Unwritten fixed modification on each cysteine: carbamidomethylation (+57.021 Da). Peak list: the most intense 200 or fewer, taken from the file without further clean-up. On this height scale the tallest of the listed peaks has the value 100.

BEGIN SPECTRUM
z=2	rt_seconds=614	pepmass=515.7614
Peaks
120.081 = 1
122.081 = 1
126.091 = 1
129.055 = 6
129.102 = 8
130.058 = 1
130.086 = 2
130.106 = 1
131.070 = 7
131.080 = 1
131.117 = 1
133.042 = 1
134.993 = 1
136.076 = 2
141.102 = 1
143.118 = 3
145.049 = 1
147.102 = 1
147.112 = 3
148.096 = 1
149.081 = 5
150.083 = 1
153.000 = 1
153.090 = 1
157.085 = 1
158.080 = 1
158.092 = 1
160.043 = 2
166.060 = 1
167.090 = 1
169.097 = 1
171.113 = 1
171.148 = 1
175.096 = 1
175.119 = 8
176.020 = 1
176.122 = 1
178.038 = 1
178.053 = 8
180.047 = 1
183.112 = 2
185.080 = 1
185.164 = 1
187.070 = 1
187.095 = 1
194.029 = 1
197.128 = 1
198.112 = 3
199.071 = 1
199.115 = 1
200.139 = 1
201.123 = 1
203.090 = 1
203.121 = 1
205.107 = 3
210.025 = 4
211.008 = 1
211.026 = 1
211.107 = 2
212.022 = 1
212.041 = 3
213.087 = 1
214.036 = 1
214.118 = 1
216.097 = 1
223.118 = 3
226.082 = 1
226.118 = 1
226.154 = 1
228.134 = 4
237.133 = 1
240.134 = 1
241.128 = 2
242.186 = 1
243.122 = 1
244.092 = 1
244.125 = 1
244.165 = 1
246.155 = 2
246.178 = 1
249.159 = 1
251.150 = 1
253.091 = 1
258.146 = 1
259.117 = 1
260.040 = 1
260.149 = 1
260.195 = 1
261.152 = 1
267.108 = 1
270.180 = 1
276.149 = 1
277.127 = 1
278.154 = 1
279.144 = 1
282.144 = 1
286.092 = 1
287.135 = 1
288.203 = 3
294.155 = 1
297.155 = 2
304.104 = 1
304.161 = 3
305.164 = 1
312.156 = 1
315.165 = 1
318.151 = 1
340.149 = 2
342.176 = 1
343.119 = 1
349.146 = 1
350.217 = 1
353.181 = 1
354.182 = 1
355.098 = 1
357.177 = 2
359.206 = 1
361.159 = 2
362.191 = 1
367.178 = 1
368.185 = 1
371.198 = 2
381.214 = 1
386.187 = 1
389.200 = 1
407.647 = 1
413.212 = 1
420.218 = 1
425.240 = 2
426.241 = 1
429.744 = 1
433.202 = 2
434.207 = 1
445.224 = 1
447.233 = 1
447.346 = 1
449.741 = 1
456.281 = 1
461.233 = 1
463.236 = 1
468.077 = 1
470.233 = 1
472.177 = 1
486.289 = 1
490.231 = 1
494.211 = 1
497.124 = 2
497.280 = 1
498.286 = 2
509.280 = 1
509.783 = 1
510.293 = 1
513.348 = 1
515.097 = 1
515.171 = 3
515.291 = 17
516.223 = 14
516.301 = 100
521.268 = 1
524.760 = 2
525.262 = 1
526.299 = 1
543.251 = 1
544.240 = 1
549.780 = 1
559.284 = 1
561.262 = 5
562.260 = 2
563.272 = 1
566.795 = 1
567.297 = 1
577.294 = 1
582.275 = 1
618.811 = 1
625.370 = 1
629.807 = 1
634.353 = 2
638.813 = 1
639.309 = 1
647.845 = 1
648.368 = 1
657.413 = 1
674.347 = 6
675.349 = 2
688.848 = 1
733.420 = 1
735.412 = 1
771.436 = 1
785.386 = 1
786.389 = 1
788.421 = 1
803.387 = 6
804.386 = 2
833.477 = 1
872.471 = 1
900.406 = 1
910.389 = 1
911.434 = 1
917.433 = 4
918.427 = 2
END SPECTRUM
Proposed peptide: LNELQEER
Chance of being right: 99%
Elemental formula: C42H71N13O17; Theoretical neutral mass: 1029.5091 Da; Mass error: -0.8 ppm; Share of listed intensity explained: 16%; Bonds covered: 7 of 7; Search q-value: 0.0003; From protein: S phase cyclin A-associated protein in the ER (Scaper, F8VQ70); Taxon: Mus musculus
Peaks accounted for: y1 175.119, y6 803.387, y5 674.347, y4 561.262, y7 917.433, b2 228.134, y2 304.161, y3 433.202, y4 isotope 562.260, b3 357.177, b2-NH3 211.107, y6 isotope 804.386, y5 isotope 675.349, b3-NH3 340.149, y6-H2O 785.386, y4-NH3 544.240, y7-NH3 900.406, y1-NH3 158.092, a2 200.139, y4-H2O 543.251, y6-H2O isotope 786.389, y2-NH3 287.135, y1 isotope 176.122, y2 isotope 305.164, y3 isotope 434.207

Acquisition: Sampled organism(s): Mus musculus. The sample: material: testis lysate; time: 17-18 days postpartum; treatment: anti-DICER immunoprecipitation; extract: immunoprecipitate, on-bead trypsin digest. Digestion enzyme: trypsin. Acquisition details: instrument Q Exactive HF-X, fragmentation HCD.